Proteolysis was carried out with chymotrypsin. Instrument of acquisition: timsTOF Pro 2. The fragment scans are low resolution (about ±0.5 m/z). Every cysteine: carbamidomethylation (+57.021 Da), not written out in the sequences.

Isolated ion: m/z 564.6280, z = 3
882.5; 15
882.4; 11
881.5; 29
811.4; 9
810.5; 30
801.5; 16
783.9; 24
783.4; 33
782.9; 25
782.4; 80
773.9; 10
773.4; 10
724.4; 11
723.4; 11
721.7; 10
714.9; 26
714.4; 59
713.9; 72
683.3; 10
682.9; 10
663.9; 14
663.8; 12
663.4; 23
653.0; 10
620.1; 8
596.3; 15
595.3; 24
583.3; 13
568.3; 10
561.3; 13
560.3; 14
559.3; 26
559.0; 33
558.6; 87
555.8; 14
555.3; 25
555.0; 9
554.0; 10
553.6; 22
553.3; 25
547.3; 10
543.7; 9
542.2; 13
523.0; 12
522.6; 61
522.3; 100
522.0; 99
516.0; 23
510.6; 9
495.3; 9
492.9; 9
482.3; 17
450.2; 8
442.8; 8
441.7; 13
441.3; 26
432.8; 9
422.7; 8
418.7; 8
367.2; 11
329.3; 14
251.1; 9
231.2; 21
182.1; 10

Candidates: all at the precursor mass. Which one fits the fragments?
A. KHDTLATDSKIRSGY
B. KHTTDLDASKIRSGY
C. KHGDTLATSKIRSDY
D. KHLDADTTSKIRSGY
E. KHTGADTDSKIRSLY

B, namely KHTTDLDASKIRSGY.

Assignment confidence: very high
What each peak is: 182.1 (y1); 482.3 (y4); 595.3 (y5); 723.4 (y6); 810.5 (y7); 881.5 (y8); 441.3 (y8^2); 663.4 (y12^2); 713.9 (y13^2); 782.4 (y14^2); 522.3 (y14^3); 367.2 (b3); 583.3 (b5); 555.3 (y10^2 or a5); 558.6 (precursor-H2O^3)